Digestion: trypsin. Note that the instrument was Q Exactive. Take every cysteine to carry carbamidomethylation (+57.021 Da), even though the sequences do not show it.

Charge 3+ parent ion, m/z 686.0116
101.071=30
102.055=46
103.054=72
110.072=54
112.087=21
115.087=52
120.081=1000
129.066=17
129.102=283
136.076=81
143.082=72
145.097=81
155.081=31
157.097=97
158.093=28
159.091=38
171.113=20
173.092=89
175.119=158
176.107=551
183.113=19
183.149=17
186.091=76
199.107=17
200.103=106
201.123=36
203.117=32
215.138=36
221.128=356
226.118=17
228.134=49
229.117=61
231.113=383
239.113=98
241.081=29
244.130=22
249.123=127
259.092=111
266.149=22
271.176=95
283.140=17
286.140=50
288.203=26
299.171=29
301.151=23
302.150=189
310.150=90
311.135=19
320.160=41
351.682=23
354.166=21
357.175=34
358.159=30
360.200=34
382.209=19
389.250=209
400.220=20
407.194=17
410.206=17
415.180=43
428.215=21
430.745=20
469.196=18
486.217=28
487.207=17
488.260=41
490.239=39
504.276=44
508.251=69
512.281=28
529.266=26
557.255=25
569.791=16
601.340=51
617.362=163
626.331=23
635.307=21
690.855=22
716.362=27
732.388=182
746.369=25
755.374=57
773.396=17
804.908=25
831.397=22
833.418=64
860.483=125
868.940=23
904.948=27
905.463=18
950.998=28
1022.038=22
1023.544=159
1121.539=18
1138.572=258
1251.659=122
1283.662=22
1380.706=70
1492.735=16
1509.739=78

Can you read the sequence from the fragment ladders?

From precursor m/z 686.0116 and charge 3+, the neutral mass comes to 2055.013 Da.

Here is the y series, read from the C-terminus and starting from water plus a proton (19.018):
y1 175.119: +156.101 = R
y2 288.203: +113.084 = L/I
y3 389.250: +101.047 = T
y4 504.276: +115.026 = D
y5 617.362: +113.086 = L/I
y6 732.388: +115.026 = D
y7 860.483: +128.095 = K
y8 1023.544: +163.061 = Y
y9 1138.572: +115.028 = D
y10 1251.659: +113.087 = L/I
y11 1380.706: +129.047 = E
y12 1509.739: +129.033 = E
Subtract the last y ion from the whole peptide (MH+): 546.28 = an open gap

b series read N-terminus first; origin at a proton (1.007):
b2 249.123: +248.116 = possibly F + T (order not shown)
b3 320.160: +71.037 = A

Across the two ladders, b 320.160 to the complement of y 1509.739: 227.13 = possibly A + R, or L/I + N, or Q + V (order not shown)

From these steps alone: <248.116>A<227.13>EELDYKDLDTLR. L = Leu or Ile.

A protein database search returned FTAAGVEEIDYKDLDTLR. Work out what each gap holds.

248.116 Da is FT, whose residues add up to 248.116.
227.13 Da is AGV, whose residues add up to 227.127.
The whole peptide comes to 2055.016 Da, against 2055.013 measured.

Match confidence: very high, 99%
Labelled peaks: [(101.071, "int AG-CO"), (102.055, "E immonium"), (112.087, "R-NH3 immonium"), (115.087, "int AA-CO"), (120.081, "F immonium"), (129.066, "int AG"), (129.102, "int GV-CO"), (136.076, "Y immonium"), (143.082, "int AA"), (145.097, "int TA-CO"), (155.081, "int TA-H2O"), (157.097, "int GV"), (158.093, "y1-NH3"), (173.092, "int TA"), (175.119, "y1"), (200.103, "int AAG"), (201.123, "int VE-CO"), (215.138, "int TL"), (221.128, "a2"), (228.134, "int AGV"), (229.117, "int VE"), (231.113, "b2-H2O"), (241.081, "int EE-H2O"), (244.130, "y4-NH3^2"), (249.123, "b2"), (259.092, "int EE"), (271.176, "y2-NH3"), (286.140, "int GVE"), (288.203, "y2"), (299.171, "int AAGV"), (301.151, "int TAAG"), (302.150, "b3-H2O"), (320.160, "b3"), (357.175, "int AGVE"), (358.159, "int VEE"), (389.250, "y3"), (407.194, "int DYK"), (415.180, "int GVEE"), (430.745, "y7^2"), (487.207, "int EEID"), (504.276, "y4"), (512.281, "y8^2"), (569.791, "y9^2"), (617.362, "y5"), (626.331, "y10^2"), (690.855, "y11^2"), (732.388, "y6"), (746.369, "y12-H2O^2"), (755.374, "y12^2"), (804.908, "y13^2"), (833.418, "y14^2"), (860.483, "y7"), (868.940, "y15^2"), (1023.544, "y8"), (1121.539, "y9-NH3"), (1138.572, "y9"), (1251.659, "y10"), (1380.706, "y11"), (1509.739, "y12")]
Probable co-eluting peptide: THAPTPPAASNFLRPIIEDDLQANR, 4+, precursor 686.86. Ions: b2 239.113, b3 310.150, y3 360.200, y4 488.260, b5 508.251, y5 601.340, b8 773.396, y7 831.397, y11 1283.662